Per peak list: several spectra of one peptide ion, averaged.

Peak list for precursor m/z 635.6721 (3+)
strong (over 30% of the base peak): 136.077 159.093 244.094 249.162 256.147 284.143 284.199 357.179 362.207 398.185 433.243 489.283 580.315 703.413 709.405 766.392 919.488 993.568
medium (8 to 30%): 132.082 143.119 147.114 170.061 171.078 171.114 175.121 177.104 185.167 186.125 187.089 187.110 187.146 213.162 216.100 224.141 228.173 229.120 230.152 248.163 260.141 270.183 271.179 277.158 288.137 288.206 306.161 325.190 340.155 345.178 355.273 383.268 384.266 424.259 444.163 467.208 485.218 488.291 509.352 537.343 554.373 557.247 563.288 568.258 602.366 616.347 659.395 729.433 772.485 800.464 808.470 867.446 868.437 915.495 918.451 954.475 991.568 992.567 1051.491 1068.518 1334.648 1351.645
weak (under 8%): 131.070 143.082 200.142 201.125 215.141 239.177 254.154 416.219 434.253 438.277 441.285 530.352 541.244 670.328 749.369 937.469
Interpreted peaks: {"147.114": "y1 +K", "248.163": "y2 +T", "362.207": "y3 +N", "433.243": "y4 +A", "580.315": "y5 +F", "766.392": "y6 +W", "867.446": "y7 +T", "954.475": "y8 +S", "1068.518": "y9 +N", "1351.645": "y11 +PW", "171.114": "b2 +LG", "284.199": "b3 +I", "383.268": "b4 +V", "554.373": "b5 +K[+43.0058]", "230.152": "y2-H2O", "345.178": "y3-NH3", "416.219": "y4-NH3", "563.288": "y5-NH3", "749.369": "y6-NH3", "1051.491": "y9-NH3", "537.343": "b5-NH3", "143.119": "a2", "355.273": "a4", "270.183": "int. GIV", "384.266": "int. IVK[+43.0058]", "398.185": "int. PWN", "441.285": "int. GIVK[+43.0058]", "485.218": "int. PWNS", "159.093": "imm(W)", "434.253": "y4 M+1", "868.437": "y7 M+1"}
Top hit: LGIVK[+43.0058]PWNSTWFANTK
Chance of being right: 0.99
Calculated mass: 1903.9945 Da | Matched intensity: 42% | Bond coverage: 13 of 15 | Species: Escherichia coli | Residues whose order the peaks leave open: L1-G2, P6-W7

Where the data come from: This sample is of Escherichia coli origin. The fragmentation method was HCD.